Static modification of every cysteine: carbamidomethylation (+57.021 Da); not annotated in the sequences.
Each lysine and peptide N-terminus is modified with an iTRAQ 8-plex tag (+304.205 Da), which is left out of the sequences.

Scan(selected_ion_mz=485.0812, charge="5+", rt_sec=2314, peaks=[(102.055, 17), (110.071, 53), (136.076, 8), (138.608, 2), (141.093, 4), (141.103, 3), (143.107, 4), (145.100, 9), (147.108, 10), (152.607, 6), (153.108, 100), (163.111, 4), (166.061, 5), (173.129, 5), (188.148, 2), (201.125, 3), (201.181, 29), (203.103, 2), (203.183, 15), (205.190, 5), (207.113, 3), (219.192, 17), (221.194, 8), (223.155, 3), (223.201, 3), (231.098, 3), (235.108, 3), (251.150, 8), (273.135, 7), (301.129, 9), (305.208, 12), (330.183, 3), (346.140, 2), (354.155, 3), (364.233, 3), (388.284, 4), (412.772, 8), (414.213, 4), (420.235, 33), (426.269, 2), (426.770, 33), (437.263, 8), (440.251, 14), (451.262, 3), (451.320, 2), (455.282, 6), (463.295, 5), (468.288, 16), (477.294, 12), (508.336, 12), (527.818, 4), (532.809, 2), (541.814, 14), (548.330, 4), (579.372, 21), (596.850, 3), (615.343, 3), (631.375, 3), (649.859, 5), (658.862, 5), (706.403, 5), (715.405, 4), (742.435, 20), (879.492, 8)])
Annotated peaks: 508.336 y2 +GK; 579.372 y3 +A; 742.435 y4 +Y; 879.492 y5 +H; 440.251 y5++; 596.850 y8++ +SII; 420.235 b1 +D; 426.770 b2++ +K; 477.294 b3++ +T; 541.814 b4++ +E; 615.343 b5++ +F; 658.862 b6++ +S; 715.405 b7++ +I; 468.288 b3-H2O++; 532.809 b4-H2O++; 649.859 b6-H2O++; 706.403 b7-H2O++; 203.103 TE-CO internal; 207.113 FS-CO internal; 223.155 IH-CO internal; 231.098 TE internal; 235.108 FS internal; 251.150 IH internal; 273.135 HY-CO internal; 301.129 HY internal; 364.233 IIH internal; 414.213 IHY internal; 451.262 SIIH internal; 102.055 Imm-E; 110.071 Imm-H; 136.076 Imm-Y; 305.208 cleaved tag
Sequence: DKTEFSIIHYAGK
Estimated confidence: 99%
Modifications: only the fixed ones | Elemental formula: C90[13C]21H177N26[15N]3O30 | Theoretical neutral mass: 2420.3832 Da | Precursor mass error: -5.6 ppm | Share of listed intensity explained: 55% | Protein: Myosin-11 (MYH11, A0A452E5B5) | Protein's organism: Capra hircus | Precursor neutral mass: 2420.370 Da | Order not fixed by the main ion series: G12-K13

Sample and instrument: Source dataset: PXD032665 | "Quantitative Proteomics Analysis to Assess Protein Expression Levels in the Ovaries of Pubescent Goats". The sample originates from Capra hircus. Experimental condition: strain: Anhui white goat; material: ovary; itraq mix: prepubertal and pubertal ovaries. Proteolytic enzyme: trypsin. Recorded on Q Exactive HF.